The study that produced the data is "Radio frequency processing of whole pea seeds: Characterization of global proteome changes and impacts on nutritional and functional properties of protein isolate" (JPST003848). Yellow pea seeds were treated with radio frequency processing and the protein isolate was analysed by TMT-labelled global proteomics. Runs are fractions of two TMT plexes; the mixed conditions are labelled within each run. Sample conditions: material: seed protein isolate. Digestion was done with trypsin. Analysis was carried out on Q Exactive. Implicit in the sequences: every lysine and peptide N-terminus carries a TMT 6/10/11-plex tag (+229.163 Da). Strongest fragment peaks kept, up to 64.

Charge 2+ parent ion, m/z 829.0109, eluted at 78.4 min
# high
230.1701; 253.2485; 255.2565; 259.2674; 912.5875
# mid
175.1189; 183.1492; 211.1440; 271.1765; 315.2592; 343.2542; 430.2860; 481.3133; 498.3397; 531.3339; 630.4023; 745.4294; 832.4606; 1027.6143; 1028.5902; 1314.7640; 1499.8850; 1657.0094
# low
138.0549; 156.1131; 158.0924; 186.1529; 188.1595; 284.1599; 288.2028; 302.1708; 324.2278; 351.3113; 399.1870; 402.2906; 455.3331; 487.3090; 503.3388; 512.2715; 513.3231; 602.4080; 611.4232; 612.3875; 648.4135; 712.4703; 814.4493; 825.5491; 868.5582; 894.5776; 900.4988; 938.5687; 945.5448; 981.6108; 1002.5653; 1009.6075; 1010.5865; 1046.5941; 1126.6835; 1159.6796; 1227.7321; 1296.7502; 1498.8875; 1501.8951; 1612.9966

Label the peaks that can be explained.
912.5875	y8
230.1701	tag ion
745.4294	b5
1657.0094	precursor
175.1189	y1
315.2592	a1
531.3339	b3
1027.6143	y9
343.2542	b1
481.3133	y4-NH3
1314.7640	y12
1028.5902	b8-H2O
498.3397	y4
430.2860	b2
183.1492	int. LP-CO
211.1440	int. LP
630.4023	b4
832.4606	b6
271.1765	y2-NH3
1046.5941	b8
1126.6835	y10
324.2278	int. LPI
503.3388	a3
1010.5865	y9-NH3
513.3231	b3-H2O
602.4080	a4
611.4232	y5
1159.6796	b9
894.5776	y8-H2O
945.5448	b7
158.0924	y1-NH3
814.4493	b6-H2O
302.1708	int. SLT
288.2028	y2
284.1599	int. SLT-H2O
825.5491	y7
712.4703	y6
1009.6075	y9-H2O
1296.7502	y12-H2O
612.3875	b4-H2O
402.2906	a2
1227.7321	y11

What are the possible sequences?
1. ISTVN[+0.9840]SLTLPILR [0.99]

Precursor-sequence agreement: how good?
m/z (calc) = 829.0085; error = +2.9 ppm.

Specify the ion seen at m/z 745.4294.
It is b5 at m/z 745.4294: the first 5 residues (ISTVN), charge 1+.

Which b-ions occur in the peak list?
b1, b2, b3, b4, b5, b6, b7, b8 and b9.